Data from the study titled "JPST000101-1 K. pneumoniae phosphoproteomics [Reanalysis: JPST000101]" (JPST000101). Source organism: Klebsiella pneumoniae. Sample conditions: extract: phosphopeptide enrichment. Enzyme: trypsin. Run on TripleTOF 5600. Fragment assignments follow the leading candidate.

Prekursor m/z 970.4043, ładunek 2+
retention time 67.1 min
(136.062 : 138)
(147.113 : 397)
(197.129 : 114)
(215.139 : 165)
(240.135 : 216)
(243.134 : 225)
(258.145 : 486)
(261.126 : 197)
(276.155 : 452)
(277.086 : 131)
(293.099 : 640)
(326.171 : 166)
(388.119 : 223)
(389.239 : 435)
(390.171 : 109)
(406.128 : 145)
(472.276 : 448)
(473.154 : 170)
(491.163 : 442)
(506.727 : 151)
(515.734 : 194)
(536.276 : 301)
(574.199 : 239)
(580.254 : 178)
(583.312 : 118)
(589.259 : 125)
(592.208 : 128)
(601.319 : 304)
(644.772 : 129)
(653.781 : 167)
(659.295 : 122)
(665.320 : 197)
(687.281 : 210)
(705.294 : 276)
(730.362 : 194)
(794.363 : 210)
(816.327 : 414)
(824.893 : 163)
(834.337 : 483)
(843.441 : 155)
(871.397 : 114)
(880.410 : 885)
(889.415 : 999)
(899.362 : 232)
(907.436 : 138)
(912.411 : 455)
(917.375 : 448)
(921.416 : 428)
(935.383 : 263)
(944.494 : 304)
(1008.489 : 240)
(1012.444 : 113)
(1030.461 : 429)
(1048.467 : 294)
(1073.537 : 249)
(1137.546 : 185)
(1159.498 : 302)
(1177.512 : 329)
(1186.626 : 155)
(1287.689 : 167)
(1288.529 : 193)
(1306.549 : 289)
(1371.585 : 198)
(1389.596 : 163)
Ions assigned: no assignments
Candidates: unassigned